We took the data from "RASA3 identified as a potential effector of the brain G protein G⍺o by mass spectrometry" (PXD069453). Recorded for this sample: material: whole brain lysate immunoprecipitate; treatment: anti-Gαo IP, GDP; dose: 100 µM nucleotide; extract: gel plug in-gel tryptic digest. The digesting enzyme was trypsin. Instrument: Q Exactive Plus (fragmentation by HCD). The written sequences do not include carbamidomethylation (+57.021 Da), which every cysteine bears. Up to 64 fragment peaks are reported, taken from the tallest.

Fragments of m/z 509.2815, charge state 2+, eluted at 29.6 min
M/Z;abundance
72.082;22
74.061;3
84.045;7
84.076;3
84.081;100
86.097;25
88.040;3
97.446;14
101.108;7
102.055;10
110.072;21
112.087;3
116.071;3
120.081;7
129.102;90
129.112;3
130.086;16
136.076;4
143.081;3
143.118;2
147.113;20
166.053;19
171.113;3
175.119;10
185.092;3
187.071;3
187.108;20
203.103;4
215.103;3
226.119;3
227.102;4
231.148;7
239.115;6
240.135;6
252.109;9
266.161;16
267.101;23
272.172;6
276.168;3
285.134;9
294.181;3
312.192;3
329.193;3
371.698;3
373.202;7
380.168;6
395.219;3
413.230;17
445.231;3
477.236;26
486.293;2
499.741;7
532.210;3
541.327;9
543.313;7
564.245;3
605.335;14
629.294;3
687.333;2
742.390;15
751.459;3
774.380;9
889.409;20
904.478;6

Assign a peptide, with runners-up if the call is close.
KFHKPITM(ox), 99%

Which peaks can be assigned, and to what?
y1 = 166.05, y2 = 267.10, y4 = 477.24, y5 = 605.34, y6 = 742.39, y6(2+) = 371.70, y7(2+) = 445.23, b2 = 276.17, b3 = 413.23, b4 = 541.33, b6 = 751.46, y1-CH4SO = 102.06, y2-CH4SO = 203.10, b3-H2O = 395.22, a1 = 101.11, internal PIT-H2O = 294.18, internal PIT = 312.19, Imm-T = 74.06, Imm-K-NH3 = 84.08, Imm-L/I = 86.10, Imm-H = 110.07, Imm-F = 120.08

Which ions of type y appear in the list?
y1, y2, y4, y5, y6 and y7.